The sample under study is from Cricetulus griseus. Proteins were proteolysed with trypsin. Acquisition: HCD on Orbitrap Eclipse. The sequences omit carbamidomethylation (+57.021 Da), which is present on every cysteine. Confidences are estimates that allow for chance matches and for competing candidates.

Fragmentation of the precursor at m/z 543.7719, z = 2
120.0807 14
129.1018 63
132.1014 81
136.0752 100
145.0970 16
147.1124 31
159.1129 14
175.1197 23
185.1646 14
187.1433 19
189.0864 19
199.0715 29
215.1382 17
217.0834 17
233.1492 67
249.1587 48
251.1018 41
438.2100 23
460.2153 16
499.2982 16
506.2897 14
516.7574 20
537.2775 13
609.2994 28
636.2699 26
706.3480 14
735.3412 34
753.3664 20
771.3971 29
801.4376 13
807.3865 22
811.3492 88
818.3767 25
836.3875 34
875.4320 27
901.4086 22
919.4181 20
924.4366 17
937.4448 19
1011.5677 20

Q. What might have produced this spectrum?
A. ESVNSHVTTL, probability 0.99

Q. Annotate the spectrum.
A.
mz,ion
132.10,y1
233.15,y2
771.40,y7
217.08,b2
215.14,y2-18
199.07,b2-18
636.27,b6-18
735.34,b7-18
836.39,b8-18
937.44,b9-18
189.09,a2
438.21,int VNSH

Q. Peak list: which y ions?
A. y1, y2 and y7.

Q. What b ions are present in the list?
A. b2.

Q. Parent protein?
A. DnaJ homolog subfamily C member 10 (H671_6g15452, A0A061HZF8), residues 449 to 458; number of other genes with the same peptide: 1.